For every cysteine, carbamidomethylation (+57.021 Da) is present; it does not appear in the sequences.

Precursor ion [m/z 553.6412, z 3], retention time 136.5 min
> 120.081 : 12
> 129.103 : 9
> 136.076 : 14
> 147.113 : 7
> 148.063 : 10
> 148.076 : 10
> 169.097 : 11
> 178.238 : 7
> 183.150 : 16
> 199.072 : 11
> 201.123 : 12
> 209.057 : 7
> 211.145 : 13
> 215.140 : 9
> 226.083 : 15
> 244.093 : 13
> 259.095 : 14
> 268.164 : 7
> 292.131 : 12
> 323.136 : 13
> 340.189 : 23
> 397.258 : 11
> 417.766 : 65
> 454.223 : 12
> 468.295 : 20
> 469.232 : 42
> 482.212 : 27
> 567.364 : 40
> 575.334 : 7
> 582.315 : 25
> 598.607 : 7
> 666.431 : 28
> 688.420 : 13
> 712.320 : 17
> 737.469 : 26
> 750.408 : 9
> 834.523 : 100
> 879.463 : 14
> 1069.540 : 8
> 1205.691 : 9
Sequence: ENPLEEIPAVVAHLK
P(correct): 99%
Calculated monoisotopic mass: 1657.9039 Da | Bond coverage: 10 of 14 | Neutral mass: 1657.902 Da | Residues whose order the peaks leave open: E1-N2, P3-L4, H13-L14
Marked peaks:
> 120.081 : 12 "unknown"
> 129.103 : 9 "y1-H2O"
> 136.076 : 14 "unknown"
> 147.113 : 7 "y1"
> 148.063 : 10 "unknown"
> 148.076 : 10 "unknown"
> 169.097 : 11 "int PA"
> 178.238 : 7 "unknown"
> 183.150 : 16 "int PL-CO"
> 199.072 : 11 "unknown"
> 201.123 : 12 "unknown"
> 209.057 : 7 "unknown"
> 211.145 : 13 "int PL"
> 215.140 : 9 "unknown"
> 226.083 : 15 "b2-H2O"
> 244.093 : 13 "b2"
> 259.095 : 14 "int EE"
> 268.164 : 7 "int PAV"
> 292.131 : 12 "unknown"
> 323.136 : 13 "b3-H2O"
> 340.189 : 23 "int PLE"
> 397.258 : 11 "y3"
> 417.766 : 65 "y8++"
> 454.223 : 12 "unknown"
> 468.295 : 20 "y4"
> 469.232 : 42 "int PLEE"
> 482.212 : 27 "unknown"
> 567.364 : 40 "y5"
> 575.334 : 7 "int PAVVAH"
> 582.315 : 25 "int PLEEI"
> 598.607 : 7 "unknown"
> 666.431 : 28 "y6"
> 688.420 : 13 "unknown"
> 712.320 : 17 "b6"
> 737.469 : 26 "y7"
> 750.408 : 9 "unknown"
> 834.523 : 100 "y8"
> 879.463 : 14 "unknown"
> 1069.540 : 8 "unknown"
> 1205.691 : 9 "y11"

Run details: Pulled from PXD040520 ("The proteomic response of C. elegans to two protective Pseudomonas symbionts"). This one is from Caenorhabditis elegans. Protein cleavage by trypsin. The instrument was Orbitrap Fusion Lumos, and the fragmentation method was HCD.